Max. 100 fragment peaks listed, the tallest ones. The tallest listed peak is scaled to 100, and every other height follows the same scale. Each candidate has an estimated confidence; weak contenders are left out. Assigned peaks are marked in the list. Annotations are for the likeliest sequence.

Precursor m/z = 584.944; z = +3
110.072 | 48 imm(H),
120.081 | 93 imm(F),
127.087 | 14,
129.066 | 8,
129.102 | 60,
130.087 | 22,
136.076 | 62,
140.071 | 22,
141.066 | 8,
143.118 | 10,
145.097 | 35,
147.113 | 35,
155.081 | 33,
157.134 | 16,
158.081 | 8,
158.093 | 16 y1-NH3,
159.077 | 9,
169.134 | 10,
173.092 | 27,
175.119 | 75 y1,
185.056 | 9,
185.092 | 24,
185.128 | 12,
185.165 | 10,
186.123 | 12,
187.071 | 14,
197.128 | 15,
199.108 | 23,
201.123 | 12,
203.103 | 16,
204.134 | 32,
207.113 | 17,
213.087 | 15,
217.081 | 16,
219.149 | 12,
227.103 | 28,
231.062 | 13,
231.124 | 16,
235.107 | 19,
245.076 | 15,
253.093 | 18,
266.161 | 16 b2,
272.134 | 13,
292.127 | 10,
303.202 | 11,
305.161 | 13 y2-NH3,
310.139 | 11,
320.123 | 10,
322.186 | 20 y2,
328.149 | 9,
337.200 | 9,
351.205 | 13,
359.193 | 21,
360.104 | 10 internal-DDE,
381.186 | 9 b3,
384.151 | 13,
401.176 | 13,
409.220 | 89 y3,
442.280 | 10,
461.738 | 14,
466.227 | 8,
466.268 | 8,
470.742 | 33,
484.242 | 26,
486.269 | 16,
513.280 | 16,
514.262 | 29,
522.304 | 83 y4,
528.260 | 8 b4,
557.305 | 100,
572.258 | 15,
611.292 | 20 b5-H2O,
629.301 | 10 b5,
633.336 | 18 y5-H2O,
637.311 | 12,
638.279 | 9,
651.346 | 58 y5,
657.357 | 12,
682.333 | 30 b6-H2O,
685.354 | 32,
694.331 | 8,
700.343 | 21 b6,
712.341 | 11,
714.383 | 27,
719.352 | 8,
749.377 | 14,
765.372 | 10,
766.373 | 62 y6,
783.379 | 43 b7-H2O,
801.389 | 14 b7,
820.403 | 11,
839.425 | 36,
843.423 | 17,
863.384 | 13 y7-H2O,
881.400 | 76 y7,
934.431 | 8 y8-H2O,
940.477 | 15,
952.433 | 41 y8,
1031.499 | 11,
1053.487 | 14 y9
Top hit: KHDFTATADDELSFR
Estimated confidence: firm
Modifications: none; Calculated monoisotopic mass: 1751.8115 Da; Share of listed intensity explained: 40%; Bonds covered: 13 of 14; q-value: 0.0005; Peptide ends: one end was not made by the enzyme

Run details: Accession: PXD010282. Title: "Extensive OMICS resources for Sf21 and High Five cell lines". Organisms in this study: Spodoptera frugiperda and Trichoplusia ni. Experimental condition: strain: Sf21; material: cells; extract: tryptic peptides, high pH reversed-phase prefractionated; method: MaxQuant Andromeda peak list, HCD FTMS. The protease used was trypsin. Peaks come from MaxQuant's processed lists, in which most multiply charged fragments are given as 1+.